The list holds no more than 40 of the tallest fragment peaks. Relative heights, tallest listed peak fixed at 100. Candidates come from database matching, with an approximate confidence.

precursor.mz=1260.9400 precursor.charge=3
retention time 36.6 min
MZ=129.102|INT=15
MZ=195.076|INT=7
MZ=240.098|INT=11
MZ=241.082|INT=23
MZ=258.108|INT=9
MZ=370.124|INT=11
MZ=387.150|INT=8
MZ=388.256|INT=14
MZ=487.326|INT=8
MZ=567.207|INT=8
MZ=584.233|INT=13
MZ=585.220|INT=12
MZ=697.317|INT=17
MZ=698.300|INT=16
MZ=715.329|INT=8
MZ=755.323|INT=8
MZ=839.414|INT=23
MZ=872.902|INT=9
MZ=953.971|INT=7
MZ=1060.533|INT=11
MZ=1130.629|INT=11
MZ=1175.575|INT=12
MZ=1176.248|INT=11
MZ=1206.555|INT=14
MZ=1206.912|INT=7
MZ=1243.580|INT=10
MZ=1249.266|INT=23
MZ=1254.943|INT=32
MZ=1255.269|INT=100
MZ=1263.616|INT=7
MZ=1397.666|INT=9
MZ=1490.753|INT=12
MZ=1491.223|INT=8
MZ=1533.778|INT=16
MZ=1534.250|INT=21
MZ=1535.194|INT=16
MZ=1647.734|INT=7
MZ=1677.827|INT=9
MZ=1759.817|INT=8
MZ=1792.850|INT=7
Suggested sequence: QEESQISGKEEETSVTILDSSEEDKEKEEVAAVK (prob. 90%)
Elemental formula: C156H258N40O68
Monoisotopic mass: 3779.7960 Da
Precursor error: +0.6 ppm
Intensity explained: 68%
Bond coverage: 10 of 33
From protein: Sperm surface protein Sp17 (SPA17, Q15506)
Protein positions: 87-120
Species: Homo sapiens
Observed mass: 3779.798 Da
Order not shown by the fragments: Q1-E2, S4-I6, S7-K9, E10-V15, T16-L18, S20-D24, K25-E29, A31-K34
Ions assigned:
  129.102 y1-18
  240.098 b2-18
  241.082 b2-17
  258.108 b2
  370.124 b3-17
  387.150 b3
  388.256 y4
  487.326 y5
  584.233 b5-18
  585.220 b5-17
  697.317 b6-18
  698.300 b6-17
  715.329 b6
  839.414 y15^2+
  872.902 b16-18^2+
  1060.533 y19^2+
  1130.629 y10
  1254.943 parent-18^3+
  1255.269 parent-17^3+
  1397.666 y25^2+
  1647.734 b29^2+
  1677.827 y15
  1759.817 b32-17^2+
  1792.850 y16

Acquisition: The sample was taken from Homo sapiens. The enzyme used for digestion was trypsin. The spectra were recorded with HCD fragmentation.